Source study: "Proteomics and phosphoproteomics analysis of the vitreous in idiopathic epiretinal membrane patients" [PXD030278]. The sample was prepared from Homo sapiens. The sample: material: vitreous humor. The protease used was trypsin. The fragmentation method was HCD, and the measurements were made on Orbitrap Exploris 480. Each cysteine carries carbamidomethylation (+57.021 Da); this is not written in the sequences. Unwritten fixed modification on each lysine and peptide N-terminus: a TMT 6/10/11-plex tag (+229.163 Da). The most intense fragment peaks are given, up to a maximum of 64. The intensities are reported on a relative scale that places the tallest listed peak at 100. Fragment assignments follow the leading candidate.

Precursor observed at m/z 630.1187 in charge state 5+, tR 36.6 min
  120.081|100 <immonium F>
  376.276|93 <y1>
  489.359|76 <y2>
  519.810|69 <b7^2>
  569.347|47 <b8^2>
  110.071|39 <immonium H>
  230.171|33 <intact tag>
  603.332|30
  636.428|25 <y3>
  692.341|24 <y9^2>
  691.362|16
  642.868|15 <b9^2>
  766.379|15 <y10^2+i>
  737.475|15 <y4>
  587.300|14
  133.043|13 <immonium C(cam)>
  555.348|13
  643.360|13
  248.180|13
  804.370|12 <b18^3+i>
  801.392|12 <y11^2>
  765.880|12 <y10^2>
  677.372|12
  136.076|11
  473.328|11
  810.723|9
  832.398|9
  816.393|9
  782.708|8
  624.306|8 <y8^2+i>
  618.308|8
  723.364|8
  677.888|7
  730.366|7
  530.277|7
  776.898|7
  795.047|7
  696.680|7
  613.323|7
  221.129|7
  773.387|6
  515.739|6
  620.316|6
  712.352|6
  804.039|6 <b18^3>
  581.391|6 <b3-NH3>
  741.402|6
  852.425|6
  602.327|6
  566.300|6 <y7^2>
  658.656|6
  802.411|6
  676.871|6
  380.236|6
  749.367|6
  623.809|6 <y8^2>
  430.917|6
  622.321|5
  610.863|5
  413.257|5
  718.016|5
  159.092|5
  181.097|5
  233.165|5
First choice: LVRPEVDVM(ox)CTAFHDNEETFLK with a sodium ion in place of a proton (+21.982 Da) (unlocalised)
Confidence: 90%
Not ruled out: none found
Protein match: Albumin (ALB, P02768) | Residues: 139-160 | Precursor neutral mass: 3145.557 Da